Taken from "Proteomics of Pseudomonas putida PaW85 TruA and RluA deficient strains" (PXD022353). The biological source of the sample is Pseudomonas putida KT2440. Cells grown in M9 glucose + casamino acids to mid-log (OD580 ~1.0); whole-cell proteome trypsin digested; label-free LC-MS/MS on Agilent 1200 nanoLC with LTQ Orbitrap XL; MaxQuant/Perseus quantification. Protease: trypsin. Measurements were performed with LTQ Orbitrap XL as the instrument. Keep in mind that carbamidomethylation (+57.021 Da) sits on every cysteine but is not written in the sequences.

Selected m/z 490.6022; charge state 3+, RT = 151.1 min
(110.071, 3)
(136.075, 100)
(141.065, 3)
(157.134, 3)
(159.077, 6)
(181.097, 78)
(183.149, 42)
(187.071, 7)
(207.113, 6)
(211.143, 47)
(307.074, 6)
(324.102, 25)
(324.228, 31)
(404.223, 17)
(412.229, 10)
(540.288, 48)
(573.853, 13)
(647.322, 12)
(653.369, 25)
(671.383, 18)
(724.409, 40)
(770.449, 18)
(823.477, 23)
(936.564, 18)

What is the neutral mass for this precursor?
1468.785 Da, calculated as (m/z − 1.00728) × 3.

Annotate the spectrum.
y3 at 412.229, y5 at 540.288, y6 at 653.369, y7 at 724.409, y8 at 823.477, y9 at 936.564, y11^2 at 573.853, b2 at 324.102, b5 at 647.322, internal PL-28 at 183.149, internal PL at 211.143, internal PLL at 324.228, H immonium at 110.071, Y immonium at 136.075

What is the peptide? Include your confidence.
YCPLLVAIGAHQK
Confidence in the match: very strong

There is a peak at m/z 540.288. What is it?
m/z 540.288 is y5: the last 5 residues (GAHQK), charge 1+.